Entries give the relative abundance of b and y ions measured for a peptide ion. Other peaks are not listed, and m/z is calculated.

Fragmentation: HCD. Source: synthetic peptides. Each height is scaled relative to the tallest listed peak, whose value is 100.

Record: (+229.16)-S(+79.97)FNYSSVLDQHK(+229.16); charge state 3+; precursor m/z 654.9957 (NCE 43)
	257.171,28 <y2++>
	376.276,100 <y1>
	378.714,3 <y4++>
	397.169,9 <b1>
	513.335,39 <y2>
	641.393,8 <y3>
	658.280,31 <b3>
	756.420,11 <y4>
	794.356,2 <b11++>
	821.343,7 <b4>

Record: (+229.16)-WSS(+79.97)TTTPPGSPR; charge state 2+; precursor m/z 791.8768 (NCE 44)
	175.119,90 <y1>
	272.172,63 <y2>
	356.193,8 <y7++>
	359.204,18 <y3>
	416.250,82 <b1>
	503.282,29 <b2>
	513.278,24 <y5>
	610.331,100 <y6>
	711.378,13 <y7>
	812.426,11 <y8>

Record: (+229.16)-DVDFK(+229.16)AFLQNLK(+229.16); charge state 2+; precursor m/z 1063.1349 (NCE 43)
	345.197,79 <b1>
	376.276,81 <y1>
	444.266,19 <b2>
	489.360,30 <y2>
	559.292,100 <b3>
	567.832,10 <b6++>
	603.403,34 <y3>
	641.366,12 <b7++>
	697.908,10 <b8++>
	706.361,20 <b4>
	710.458,5 <y8++>
	731.461,22 <y4>
	761.937,8 <b9++>
	783.992,11 <y9++>
	818.959,5 <b10++>
	844.545,17 <y5>
	891.040,4 <y11++>
	991.614,13 <y6>
	1062.651,16 <y7>
	1063.619,41 <b5>
	1134.656,21 <b6>
	1281.724,16 <b7>
	1394.808,6 <b8>
	1522.867,3 <b9>
	1636.910,4 <b10>

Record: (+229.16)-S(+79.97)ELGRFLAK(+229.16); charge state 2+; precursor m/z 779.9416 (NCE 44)
	376.276,100 <y1>
	397.169,2 <b1>
	432.287,3 <y5++>
	447.313,65 <y2>
	460.798,8 <y6++>
	517.340,34 <y7++>
	560.397,35 <y3>
	581.861,5 <y8++>
	707.465,38 <y4>
	863.566,2 <y5>
	920.588,7 <y6>
	1033.672,13 <y7>

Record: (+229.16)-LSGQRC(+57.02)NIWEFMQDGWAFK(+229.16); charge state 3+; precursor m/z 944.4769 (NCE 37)
	343.254,37 <b1>
	376.276,93 <y1>
	386.237,4 <b5++>
	430.286,10 <b2>
	523.274,17 <b7++>
	523.344,66 <y2>
	579.816,23 <b8++>
	594.381,80 <y3>
	615.366,6 <b4>
	672.856,20 <b9++>
	737.377,100 <b10++>
	780.461,19 <y4>
	810.911,39 <b11++>
	837.482,64 <y5>
	876.432,19 <b12++>
	940.461,10 <b13++>
	952.509,25 <y6>
	997.974,29 <b14++>
	1026.485,11 <b15++>
	1080.568,13 <y7>
	1158.625,8 <b8>
	1211.608,9 <y8>

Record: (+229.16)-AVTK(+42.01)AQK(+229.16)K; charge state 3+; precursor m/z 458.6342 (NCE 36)
	147.113,20 <y1>
	252.689,11 <y2++>
	301.207,16 <b1>
	336.218,8 <b4++>
	352.237,14 <y4++>
	371.737,6 <b5++>
	400.276,47 <b2>
	437.290,9 <y5++>
	487.813,11 <y6++>
	501.323,38 <b3>
	504.371,100 <y2>
	537.348,10 <y7++>
	614.395,23 <b7++>
	632.429,41 <y3>
	671.429,73 <b4>
	703.466,45 <y4>
	742.466,43 <b5>

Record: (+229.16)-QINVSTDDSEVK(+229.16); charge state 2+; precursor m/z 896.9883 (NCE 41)
	358.229,100 <b1>
	376.276,46 <y1>
	471.313,27 <b2>
	475.344,22 <y2>
	585.356,51 <b3>
	604.387,5 <y3>
	684.424,13 <b4>
	691.419,21 <y4>
	771.456,6 <b5>
	806.446,9 <y5>
	872.504,1 <b6>
	921.473,2 <y6>
	987.531,3 <b7>
	1022.520,2 <y7>
	1102.558,4 <b8>
	1109.552,5 <y8>
	1318.632,2 <b10>